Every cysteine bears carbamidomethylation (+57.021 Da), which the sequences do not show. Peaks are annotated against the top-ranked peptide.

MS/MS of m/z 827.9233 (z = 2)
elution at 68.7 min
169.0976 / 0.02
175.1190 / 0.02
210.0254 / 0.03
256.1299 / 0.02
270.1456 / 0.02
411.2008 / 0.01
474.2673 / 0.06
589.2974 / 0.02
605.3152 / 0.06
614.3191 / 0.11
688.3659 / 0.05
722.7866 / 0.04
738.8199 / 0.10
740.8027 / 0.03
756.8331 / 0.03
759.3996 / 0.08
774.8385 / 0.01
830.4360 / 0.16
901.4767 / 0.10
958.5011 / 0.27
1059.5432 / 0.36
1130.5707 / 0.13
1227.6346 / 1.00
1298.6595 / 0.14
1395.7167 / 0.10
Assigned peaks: internal PA at 169.0976, y1 at 175.1190, internal ASP at 256.1299, internal PAT at 270.1456, y4 at 474.2673, y5 at 589.2974, y13-H2O++ at 605.3152, y13++ at 614.3191, y6 at 688.3659, y7 at 759.3996, y8 at 830.4360, y9 at 901.4767, y10 at 958.5011, y11 at 1059.5432, y12 at 1130.5707, y13 at 1227.6346, y14 at 1298.6595, y15 at 1395.7167
Best candidate: TASPAPATGAAAVDALDR [confident]
Elemental formula: C69H115N21O26
Error: -0.1 ppm
Bonds covered: 13 of 17
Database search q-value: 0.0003

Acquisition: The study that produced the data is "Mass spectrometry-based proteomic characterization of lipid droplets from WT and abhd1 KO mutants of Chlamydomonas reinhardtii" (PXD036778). Sample: Chlamydomonas reinhardtii. Protease for the digest: trypsin. Instrument for these spectra: Q Exactive HF.